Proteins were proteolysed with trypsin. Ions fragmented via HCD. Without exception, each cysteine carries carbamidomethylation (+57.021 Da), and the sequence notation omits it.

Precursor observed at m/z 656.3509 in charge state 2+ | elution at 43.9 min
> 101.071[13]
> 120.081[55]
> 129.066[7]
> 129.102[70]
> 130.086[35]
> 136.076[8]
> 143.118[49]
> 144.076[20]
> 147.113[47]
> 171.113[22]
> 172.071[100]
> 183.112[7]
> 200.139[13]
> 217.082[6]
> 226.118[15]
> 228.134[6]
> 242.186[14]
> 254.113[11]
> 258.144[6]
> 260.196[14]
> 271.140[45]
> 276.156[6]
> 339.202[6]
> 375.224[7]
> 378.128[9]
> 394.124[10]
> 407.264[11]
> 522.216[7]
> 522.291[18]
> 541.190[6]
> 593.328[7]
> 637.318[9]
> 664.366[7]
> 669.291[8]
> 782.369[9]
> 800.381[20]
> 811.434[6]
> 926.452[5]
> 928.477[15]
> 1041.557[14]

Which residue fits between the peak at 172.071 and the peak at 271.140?
gap=99.069; residue=valine (V); residue mass=99.068

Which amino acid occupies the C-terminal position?
That is lysine (K).

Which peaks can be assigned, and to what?
m/z 101.07: Q immonium
m/z 120.08: F immonium
m/z 129.10: y1-H2O+
m/z 130.09: y1-NH3+
m/z 136.08: Y immonium
m/z 144.08: a1+
m/z 147.11: y1+
m/z 172.07: b1+
m/z 242.19: y2-H2O+
m/z 254.11: b2-NH3+
m/z 260.20: y2+
m/z 271.14: b2+
m/z 378.13: int. DDF
m/z 394.12: int. YDD
m/z 407.26: y3+
m/z 522.22: int. KYDD
m/z 522.29: y4+
m/z 541.19: int. YDDF
m/z 637.32: y5+
m/z 782.37: y6-H2O+
m/z 800.38: y6+
m/z 928.48: y7+
m/z 1041.56: y8+

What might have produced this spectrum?
[Carbamyl]-QVLKYDDFLK
Probability correct: 0.99
Lower-ranked matches: nothing close

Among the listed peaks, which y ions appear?
y1, y2, y3, y4, y5, y6, y7 and y8.

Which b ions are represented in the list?
b1 and b2.

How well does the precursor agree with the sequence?
The deviation from the calculated m/z of 656.3508 is +0.1 ppm.